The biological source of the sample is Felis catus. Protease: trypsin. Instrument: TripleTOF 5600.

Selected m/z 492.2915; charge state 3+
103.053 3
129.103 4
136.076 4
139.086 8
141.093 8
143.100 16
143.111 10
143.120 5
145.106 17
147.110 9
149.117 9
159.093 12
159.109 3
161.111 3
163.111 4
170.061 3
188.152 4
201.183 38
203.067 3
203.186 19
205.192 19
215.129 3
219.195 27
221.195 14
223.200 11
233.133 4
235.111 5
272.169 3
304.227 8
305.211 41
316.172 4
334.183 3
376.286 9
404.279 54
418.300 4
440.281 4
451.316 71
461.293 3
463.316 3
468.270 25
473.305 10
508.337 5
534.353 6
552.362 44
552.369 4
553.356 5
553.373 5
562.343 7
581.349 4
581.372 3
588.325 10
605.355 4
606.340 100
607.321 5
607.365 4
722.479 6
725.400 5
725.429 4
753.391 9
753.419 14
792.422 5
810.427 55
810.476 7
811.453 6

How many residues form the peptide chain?
Residues: 8.

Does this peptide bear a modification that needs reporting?
Yes, report an iTRAQ 8-plex tag on the N-terminus and an iTRAQ 8-plex tag on K8.

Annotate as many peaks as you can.
606.340 [b3] | 451.316 [y1] | 810.427 [b5] | 404.279 [b1] | 305.211 [intact tag] | 753.419 [b4] | 588.325 [b3-H2O] | 473.305 [b2-H2O] | 376.286 [a1] | 722.479 [y4] | 534.353 [y2-H2O] | 792.422 [b5-H2O] | 552.369 [y2] | 203.067 [internal SD] | 463.316 [a2]

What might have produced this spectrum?
1) [+304.2054]-VSDFGLTK[+304.2054], 99%

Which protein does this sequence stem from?
Tyrosine-protein kinase (CSK, A0ABI8A1D8), residues 330 to 337.